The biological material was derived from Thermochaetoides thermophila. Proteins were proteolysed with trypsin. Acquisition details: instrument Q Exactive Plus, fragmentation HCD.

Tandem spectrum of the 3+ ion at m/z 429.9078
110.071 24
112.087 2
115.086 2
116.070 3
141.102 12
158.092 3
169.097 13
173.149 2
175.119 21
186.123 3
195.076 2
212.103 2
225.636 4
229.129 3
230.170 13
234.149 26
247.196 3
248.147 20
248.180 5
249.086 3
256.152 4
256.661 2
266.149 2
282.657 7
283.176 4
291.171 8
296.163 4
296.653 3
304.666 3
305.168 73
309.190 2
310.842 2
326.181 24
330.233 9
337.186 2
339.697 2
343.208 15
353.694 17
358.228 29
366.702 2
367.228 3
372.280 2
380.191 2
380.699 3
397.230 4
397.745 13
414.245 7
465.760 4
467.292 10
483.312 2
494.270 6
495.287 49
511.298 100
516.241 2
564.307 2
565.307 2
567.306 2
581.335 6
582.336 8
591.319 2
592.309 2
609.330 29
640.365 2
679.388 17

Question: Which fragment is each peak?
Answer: 175.119 = y1; 343.208 = y3; 414.245 = y4; 511.298 = y5; 256.152 = y5²⁺; 582.336 = y6; 679.388 = y7; 358.228 = b1; 495.287 = b2; 248.147 = b2²⁺; 609.330 = b3; 305.168 = b3²⁺; 353.694 = b4²⁺; 158.092 = y1-NH3; 229.129 = y2-NH3; 326.181 = y3-NH3; 494.270 = y5-NH3; 565.307 = y6-NH3; 591.319 = b3-H2O; 592.309 = b3-NH3; 296.163 = b3-H2O²⁺; 296.653 = b3-NH3²⁺; 380.699 = b5-NH3²⁺; 330.233 = a1; 467.292 = a2; 581.335 = a3; 141.102 = int. PA-CO; 169.097 = int. PA; 212.103 = int. NP; 266.149 = int. PAP; 337.186 = int. PAPA; 380.191 = int. NPAP; 110.071 = imm H; 112.087 = imm R-NH3; 230.170 = whole tag

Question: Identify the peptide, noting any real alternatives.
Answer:
1) [TMT6plex]-QHNPAPAPAR [99%]

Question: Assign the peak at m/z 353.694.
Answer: You are looking at b4²⁺ at m/z 353.694, which corresponds to the first 4 residues (QHNP), charge 2+.